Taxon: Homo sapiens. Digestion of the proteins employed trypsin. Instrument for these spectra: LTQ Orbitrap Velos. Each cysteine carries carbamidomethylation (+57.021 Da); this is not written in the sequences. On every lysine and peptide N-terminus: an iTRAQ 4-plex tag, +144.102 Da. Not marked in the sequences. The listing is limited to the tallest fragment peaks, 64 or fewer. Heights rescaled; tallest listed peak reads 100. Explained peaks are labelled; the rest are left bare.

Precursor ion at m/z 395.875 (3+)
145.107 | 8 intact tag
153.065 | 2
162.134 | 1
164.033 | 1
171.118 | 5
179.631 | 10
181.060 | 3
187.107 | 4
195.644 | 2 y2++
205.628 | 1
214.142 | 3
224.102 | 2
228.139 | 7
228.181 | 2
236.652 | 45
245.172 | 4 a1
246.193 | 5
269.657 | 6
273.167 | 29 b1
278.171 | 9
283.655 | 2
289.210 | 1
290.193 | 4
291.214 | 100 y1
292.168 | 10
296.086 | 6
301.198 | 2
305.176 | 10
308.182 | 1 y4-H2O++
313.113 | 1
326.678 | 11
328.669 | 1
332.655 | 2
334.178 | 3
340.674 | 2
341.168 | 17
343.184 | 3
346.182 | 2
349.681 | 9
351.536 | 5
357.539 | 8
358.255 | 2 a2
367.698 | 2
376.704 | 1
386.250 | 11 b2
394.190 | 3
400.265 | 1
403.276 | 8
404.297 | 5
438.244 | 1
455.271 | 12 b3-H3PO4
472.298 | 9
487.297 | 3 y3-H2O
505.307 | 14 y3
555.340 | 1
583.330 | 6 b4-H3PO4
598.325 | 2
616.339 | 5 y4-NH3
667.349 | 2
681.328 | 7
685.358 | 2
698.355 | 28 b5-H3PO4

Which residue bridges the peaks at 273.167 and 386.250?
Observed 113.083, residue mass 113.084, matched to leucine or isoleucine (L/I).

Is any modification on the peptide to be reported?
Yes, specifically phosphorylation on S3.

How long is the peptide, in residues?
Length: 7 residues.

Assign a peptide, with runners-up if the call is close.
1. QIS(ph)QDVK, very strong

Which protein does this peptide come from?
AMP deaminase 2 (AMPD2, Q01433), residues 112 to 118.

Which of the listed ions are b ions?
b1 and b2.

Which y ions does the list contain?
y1, y2 and y3.

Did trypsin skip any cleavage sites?
None present.